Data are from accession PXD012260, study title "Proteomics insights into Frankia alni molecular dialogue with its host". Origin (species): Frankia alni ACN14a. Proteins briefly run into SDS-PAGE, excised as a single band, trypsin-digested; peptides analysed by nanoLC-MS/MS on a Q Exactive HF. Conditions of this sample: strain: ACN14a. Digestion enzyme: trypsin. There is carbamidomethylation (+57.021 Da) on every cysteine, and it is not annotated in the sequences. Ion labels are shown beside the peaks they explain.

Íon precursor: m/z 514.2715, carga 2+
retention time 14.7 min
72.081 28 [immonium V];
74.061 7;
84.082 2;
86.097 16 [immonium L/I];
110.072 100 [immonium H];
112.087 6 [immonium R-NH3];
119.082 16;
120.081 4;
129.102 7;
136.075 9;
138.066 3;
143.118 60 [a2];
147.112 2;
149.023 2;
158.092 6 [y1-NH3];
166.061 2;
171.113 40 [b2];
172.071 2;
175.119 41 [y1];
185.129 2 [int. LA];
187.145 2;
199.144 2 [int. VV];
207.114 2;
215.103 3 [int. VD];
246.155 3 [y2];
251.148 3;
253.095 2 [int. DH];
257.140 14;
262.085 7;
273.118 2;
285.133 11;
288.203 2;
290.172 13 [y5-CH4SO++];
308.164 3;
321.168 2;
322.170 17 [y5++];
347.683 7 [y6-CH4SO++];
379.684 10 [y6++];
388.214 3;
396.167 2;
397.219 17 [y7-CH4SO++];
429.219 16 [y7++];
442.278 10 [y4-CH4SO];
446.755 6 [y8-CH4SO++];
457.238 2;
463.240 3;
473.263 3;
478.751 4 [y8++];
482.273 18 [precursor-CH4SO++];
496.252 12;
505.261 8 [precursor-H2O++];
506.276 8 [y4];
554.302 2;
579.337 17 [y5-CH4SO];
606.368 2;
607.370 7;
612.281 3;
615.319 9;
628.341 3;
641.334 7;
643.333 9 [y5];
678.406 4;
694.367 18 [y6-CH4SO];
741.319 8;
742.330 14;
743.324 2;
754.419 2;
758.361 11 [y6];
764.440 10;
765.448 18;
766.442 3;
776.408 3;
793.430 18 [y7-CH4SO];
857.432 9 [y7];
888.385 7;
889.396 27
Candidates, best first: {"AVVDHM[+15.9949]LAR": "99%"}
PTMs: oxidation on M6
Elemental formula: C43H74N14O13S
Calculated monoisotopic mass: 1026.5280 Da
Mass error: +0.4 ppm
Bonds covered: 7 of 8
Protein match: Short-chain dehydrogenase/reductase (FRAAL6318, Q0RC86)
Protein's organism: Frankia alni
Measured neutral mass: 1026.528 Da
Order not fixed by the main ion series: M6-L7